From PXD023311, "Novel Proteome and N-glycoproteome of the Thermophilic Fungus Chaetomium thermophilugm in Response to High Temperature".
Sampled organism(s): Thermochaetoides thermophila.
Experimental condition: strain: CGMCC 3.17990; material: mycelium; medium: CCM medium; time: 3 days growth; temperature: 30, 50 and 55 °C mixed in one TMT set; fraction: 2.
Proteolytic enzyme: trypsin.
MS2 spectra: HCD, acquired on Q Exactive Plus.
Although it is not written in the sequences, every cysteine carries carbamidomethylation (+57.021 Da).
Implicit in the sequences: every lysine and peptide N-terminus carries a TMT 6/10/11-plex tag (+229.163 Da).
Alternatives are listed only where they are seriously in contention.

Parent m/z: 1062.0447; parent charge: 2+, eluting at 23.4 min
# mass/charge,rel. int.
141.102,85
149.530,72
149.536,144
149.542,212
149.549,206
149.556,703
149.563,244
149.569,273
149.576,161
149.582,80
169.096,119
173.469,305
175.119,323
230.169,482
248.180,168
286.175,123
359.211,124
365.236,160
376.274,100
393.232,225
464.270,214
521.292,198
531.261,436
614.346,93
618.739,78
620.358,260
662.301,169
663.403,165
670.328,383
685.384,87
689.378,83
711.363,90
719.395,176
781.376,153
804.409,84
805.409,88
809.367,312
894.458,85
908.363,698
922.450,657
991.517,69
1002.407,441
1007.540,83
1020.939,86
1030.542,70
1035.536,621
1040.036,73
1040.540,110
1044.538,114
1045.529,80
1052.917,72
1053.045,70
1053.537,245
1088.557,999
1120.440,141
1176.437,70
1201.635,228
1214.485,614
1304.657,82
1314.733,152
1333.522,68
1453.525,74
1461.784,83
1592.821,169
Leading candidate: EGDMFLLPGNTPHNPVR
Assignment confidence: very strong
PTMs: only the fixed ones; Chemical formula: C91[13C]4H148N25[15N]O27S; Theoretical neutral mass: 2122.0832 Da; Explained intensity: 41%; Bonds covered: 9 of 16; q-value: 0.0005
Identified fragments: y(1) at 175.119, y(6) at 719.395, y(9) at 991.517, y(10) at 1088.557, y(11) at 1201.635, y(12) at 1314.733, y(13) at 1461.784, y(14) at 1592.821, b(1) at 359.211, b(3) at 531.261, b(4) at 662.301, b(5) at 809.367, b(6) at 922.450, b(7) at 1035.536, a(5) at 781.376, a(6) at 894.458, a(7) at 1007.540, parent-H2O^2+ at 1053.045, parent-NH3^2+ at 1053.537, cleaved tag at 230.169